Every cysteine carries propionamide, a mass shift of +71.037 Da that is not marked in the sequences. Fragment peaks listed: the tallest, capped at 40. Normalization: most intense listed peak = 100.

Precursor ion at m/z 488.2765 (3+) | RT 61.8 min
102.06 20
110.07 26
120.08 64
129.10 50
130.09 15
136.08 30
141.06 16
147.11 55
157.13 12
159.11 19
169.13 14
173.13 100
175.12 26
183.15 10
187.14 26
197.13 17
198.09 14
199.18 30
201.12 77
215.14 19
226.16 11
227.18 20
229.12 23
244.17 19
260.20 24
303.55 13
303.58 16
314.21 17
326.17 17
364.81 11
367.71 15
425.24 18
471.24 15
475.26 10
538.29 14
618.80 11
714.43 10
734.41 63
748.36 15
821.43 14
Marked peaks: imm(E) at 102.06, y1-H2O at 129.10, y1-NH3 at 130.09, imm(Y) at 136.08, y1 at 147.11, internal PV-CO at 169.13, a2 at 173.13, internal PV at 197.13, internal LI-CO at 199.18, b2 at 201.12, internal LI at 227.18, internal VE at 229.12, b3 at 314.21, internal PVE at 326.17, y6 2+ at 367.71, y4 at 538.29, y6 at 734.41
ID: SLIINTSPVEVYK
Confidence: 0.99
Modifications: none | Chemical formula: C67H111N15O21 | Monoisotopic mass: 1461.8079 Da | Intensity explained: 58% | Bond coverage: 5 of 12 | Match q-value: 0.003 | Neutral mass: 1461.808 Da

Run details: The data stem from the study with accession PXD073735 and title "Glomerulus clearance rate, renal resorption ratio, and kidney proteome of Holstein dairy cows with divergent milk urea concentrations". Sample organism: Bos taurus. Sample conditions: strain: German Holstein; material: kidney cortex and medulla; medium: total mixed ration, 15% crude protein. The proteins had been digested by trypsin. Mass spectrometer used: Q Exactive HF.